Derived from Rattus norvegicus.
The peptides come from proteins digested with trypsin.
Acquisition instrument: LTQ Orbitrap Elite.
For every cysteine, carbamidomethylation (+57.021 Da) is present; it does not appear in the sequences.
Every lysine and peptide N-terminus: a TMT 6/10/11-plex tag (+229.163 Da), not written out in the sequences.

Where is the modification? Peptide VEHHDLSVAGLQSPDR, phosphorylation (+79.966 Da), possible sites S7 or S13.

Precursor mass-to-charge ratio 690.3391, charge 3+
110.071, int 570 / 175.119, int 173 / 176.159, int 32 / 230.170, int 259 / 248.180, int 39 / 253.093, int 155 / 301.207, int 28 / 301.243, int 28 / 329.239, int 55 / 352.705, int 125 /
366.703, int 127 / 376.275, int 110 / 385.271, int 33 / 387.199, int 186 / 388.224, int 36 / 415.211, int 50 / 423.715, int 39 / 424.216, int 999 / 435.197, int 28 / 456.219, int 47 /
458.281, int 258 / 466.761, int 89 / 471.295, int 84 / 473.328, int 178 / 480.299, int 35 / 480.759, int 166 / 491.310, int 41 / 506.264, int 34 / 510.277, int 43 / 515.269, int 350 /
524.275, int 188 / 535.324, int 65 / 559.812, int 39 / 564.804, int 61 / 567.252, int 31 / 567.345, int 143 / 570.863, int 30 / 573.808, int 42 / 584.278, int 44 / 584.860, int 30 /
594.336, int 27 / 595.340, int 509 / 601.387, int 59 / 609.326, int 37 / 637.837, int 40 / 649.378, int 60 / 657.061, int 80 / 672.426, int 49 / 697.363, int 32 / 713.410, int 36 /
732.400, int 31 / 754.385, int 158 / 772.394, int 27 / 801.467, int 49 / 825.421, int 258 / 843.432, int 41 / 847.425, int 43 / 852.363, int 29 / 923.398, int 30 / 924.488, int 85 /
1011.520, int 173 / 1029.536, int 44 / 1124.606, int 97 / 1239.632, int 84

Modification at S13 explains b7++ at 524.275, b8++ at 573.808 and b10++ at 637.837; modification at S7 does not. The peptide is VEHHDLSVAGLQS[+79.9663]PDR; the site is S13.

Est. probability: 99%
Peak assignments:
110.071,H immonium
175.119,y1
230.170,intact tag
253.093,int HD
301.243,a1
329.239,b1
366.703,b4++
387.199,y3
415.211,b5-H2O++
424.216,b5++
456.219,y4-H3PO4
458.281,b2
480.759,b6++
506.264,y10-H3PO4++
515.269,b7-H2O++
524.275,b7++
564.804,b8-H2O++
567.345,a3
573.808,b8++
584.278,y5-H3PO4
595.340,b3
609.326,b9++
637.837,b10++
697.363,y6-H3PO4
732.400,b4
754.385,y7-H3PO4
825.421,y8-H3PO4
847.425,b5
852.363,y7
923.398,y8
924.488,y9-H3PO4
1011.520,y10-H3PO4
1029.536,b7-H2O
1124.606,y11-H3PO4
1239.632,y12-H3PO4